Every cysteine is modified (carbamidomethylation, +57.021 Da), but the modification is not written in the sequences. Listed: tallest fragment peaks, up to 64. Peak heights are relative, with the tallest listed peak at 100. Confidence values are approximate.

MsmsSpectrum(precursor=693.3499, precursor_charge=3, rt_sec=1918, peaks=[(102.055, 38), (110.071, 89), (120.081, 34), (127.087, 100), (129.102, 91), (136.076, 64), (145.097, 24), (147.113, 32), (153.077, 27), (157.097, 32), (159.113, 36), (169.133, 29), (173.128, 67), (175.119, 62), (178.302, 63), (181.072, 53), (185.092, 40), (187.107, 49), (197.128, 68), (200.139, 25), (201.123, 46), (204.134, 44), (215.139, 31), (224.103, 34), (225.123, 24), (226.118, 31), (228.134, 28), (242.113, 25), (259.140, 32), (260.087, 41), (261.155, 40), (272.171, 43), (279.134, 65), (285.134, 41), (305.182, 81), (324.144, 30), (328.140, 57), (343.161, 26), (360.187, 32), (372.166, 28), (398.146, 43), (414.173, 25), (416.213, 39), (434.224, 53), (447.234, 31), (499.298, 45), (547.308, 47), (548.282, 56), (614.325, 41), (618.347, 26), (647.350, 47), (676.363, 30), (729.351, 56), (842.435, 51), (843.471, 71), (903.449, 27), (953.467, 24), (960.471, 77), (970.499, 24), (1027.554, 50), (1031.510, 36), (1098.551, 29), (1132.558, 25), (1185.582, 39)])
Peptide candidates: {"SK(carb)TSTGVEITAGGNNALETGK": "good, 90%"}
Precursor error: -0.4 ppm; Intensity explained: 29%; Protein: Voltage-dependent anion-selective channel protein 3 (O3P69_020226, A0AAW0TLF0); Residues: 32-52; Taxon: Scylla paramamosain; Measured neutral mass: 2077.028 Da; Residues the ladder does not order: S1-K2, S4-I9, G13-N15
Assignments: 102.06 immonium E | 129.10 y1-H2O | 147.11 y1 | 187.11 y2-NH3 | 204.13 y2 | 242.11 b2-NH3 | 259.14 b2 | 305.18 y3 | 343.16 b3-NH3 | 360.19 b3 | 416.21 y4-H2O | 434.22 y4 | 547.31 y5 | 614.33 y13-H2O++ | 618.35 y6 | 903.45 y9 | 960.47 y10 | 1031.51 y11 | 1132.56 y12

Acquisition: Organism of origin: Scylla paramamosain. Protein cleavage by trypsin. These are HCD spectra acquired on Orbitrap Fusion Lumos.